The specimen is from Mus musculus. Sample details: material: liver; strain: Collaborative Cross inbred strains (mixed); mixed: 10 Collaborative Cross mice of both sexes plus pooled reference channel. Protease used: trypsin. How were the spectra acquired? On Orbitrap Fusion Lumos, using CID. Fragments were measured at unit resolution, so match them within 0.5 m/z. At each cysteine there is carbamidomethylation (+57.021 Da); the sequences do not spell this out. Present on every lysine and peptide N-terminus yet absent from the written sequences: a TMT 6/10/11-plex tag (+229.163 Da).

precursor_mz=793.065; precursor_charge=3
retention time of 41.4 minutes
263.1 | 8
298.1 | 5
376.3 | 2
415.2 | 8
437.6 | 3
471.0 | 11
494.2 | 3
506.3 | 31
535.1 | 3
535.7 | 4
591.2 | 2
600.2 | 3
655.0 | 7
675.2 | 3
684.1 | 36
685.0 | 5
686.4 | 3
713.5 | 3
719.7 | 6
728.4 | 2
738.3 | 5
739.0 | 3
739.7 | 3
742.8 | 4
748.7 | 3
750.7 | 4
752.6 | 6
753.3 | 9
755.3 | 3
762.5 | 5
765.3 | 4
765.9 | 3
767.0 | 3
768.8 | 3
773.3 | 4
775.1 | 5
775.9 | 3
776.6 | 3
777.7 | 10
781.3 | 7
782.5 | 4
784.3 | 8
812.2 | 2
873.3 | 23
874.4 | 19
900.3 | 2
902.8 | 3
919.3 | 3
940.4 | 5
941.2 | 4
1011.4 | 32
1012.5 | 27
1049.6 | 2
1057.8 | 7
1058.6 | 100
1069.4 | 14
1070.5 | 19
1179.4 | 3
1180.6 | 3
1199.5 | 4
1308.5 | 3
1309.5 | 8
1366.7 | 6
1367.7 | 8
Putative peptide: GQPGDQQAPAEPVPFHTQPF (prob. 99%)
PTMs: only the fixed ones
Elemental formula: C105[13C]4H158N27[15N]O32
Protein match: Aminopeptidase B (Rnpep, Q8VCT3)
Precursor neutral mass: 2376.173 Da
Termini: one end was not made by the enzyme
Labelled peaks:
y_2 263.1
b_2 415.2
b_7^2+ 471.0
b_3-H2O 494.2
b_8^2+ 506.3
b_5 or y_12^2+ 684.1
b_13^2+ 753.3
b_6 812.2
y_7 873.3
b_7 940.4
b_8 1011.4
y_9 1069.4
b_10 1179.4
b_11 1308.5
y_12 1366.7